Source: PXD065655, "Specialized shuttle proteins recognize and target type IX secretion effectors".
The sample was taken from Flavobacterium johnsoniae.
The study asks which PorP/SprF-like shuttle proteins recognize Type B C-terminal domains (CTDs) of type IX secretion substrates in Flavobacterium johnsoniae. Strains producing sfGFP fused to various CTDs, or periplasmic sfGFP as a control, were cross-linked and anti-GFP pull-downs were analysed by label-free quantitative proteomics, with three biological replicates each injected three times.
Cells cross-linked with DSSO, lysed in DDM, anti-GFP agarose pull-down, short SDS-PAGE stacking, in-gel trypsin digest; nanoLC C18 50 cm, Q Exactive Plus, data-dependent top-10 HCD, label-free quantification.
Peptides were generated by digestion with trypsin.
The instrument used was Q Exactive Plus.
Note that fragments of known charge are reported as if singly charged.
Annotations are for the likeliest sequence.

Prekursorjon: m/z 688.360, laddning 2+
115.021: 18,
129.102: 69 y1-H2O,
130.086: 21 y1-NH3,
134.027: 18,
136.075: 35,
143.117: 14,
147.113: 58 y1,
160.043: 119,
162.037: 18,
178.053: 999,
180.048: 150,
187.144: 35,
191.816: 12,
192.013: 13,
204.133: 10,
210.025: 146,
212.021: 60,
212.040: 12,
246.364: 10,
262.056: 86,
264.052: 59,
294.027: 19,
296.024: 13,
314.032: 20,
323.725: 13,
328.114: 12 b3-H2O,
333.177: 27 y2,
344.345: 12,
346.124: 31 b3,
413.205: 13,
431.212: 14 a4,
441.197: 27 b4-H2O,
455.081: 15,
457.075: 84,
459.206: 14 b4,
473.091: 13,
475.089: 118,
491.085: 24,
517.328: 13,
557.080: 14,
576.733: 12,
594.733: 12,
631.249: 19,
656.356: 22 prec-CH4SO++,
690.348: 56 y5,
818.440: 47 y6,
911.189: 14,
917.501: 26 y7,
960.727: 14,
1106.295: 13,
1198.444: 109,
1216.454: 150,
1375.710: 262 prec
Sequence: ETDIVKPLM(ox)E(cam)K (40%); or anything else (60%)
Observed mass: 1374.705 Da